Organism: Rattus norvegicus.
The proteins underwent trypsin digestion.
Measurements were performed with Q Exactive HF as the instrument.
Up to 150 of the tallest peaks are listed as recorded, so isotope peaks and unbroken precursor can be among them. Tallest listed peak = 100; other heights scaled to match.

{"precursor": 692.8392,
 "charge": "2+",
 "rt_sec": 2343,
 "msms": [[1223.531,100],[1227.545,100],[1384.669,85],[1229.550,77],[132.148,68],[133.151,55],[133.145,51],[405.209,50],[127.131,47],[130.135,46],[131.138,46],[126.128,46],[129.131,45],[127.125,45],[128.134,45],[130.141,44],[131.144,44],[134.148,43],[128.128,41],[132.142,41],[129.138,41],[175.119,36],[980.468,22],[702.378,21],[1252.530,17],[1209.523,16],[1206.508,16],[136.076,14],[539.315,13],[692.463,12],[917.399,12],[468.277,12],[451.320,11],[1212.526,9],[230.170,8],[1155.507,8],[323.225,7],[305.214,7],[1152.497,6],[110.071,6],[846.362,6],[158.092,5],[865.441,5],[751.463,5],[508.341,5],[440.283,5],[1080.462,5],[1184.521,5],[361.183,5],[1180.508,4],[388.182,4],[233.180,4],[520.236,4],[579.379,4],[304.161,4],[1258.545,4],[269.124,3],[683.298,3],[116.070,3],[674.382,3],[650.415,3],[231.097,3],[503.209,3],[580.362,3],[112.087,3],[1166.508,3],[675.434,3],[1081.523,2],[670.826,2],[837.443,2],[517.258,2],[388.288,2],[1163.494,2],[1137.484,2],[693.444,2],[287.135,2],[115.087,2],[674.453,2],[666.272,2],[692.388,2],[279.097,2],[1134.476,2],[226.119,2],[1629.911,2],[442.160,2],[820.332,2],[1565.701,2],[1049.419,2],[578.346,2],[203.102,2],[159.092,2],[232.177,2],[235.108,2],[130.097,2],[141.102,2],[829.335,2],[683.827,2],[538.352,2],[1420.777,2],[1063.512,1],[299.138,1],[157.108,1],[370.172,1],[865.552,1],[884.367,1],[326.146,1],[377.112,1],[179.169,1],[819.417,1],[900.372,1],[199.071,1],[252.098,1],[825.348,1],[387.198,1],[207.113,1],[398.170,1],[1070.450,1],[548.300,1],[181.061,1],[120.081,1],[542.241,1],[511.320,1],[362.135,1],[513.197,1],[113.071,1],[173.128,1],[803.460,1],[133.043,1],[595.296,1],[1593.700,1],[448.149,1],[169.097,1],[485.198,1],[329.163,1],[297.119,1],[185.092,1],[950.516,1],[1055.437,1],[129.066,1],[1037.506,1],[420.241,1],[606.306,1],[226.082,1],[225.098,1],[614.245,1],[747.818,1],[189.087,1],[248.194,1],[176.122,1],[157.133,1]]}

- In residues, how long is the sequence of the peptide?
  8 residues.

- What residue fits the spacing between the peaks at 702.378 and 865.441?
  The observed gap, 163.063, agrees with the residue mass of tyrosine (Y), 163.063.

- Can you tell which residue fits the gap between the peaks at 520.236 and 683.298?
  The gap amounts to 163.062; the matching residue is tyrosine (Y) at residue mass 163.063.

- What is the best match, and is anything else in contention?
  (+304.21)-YAYYDTER (confidence 0.99)

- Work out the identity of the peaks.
  112.087 Imm-R-NH3, 126.128 reporter ion, 127.125 reporter ion, 127.131 reporter ion, 128.128 reporter ion, 128.134 reporter ion, 129.131 reporter ion, 129.138 reporter ion, 130.135 reporter ion, 130.141 reporter ion, 131.138 reporter ion, 131.144 reporter ion, 132.142 reporter ion, 132.148 reporter ion, 133.145 reporter ion, 133.151 reporter ion, 134.148 reporter ion, 136.076 Imm-Y, 157.108 y(1)-H2O, 158.092 y(1)-NH3, 175.119 y(1), 176.122 y(1) iso1, 287.135 y(2)-NH3, 304.161 y(2), 305.214 whole tag, 387.198 y(3)-H2O, 388.182 y(3)-NH3, 398.170 internal-AYY, 405.209 y(3), 440.283 a(1), 442.160 internal-YYD, 468.277 b(1), 503.209 y(4)-NH3, 511.320 a(2), 513.197 internal-AYYD, 520.236 y(4), 539.315 b(2), 666.272 y(5)-NH3, 674.382 a(3), 683.298 y(5), 683.827 precursor-H2O^2+, 702.378 b(3), 829.335 y(6)-NH3, 837.443 a(4), 846.362 y(6), 865.441 b(4), 900.372 y(7)-NH3, 917.399 y(7), 980.468 b(5), 1063.512 b(6)-H2O, 1081.523 b(6), 1384.669 precursor

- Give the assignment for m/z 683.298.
  The annotation at m/z 683.298 is y(5), which stands for the last 5 residues (YDTER), charge 1+.

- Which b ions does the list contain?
  b1, b2, b3, b4, b5 and b6.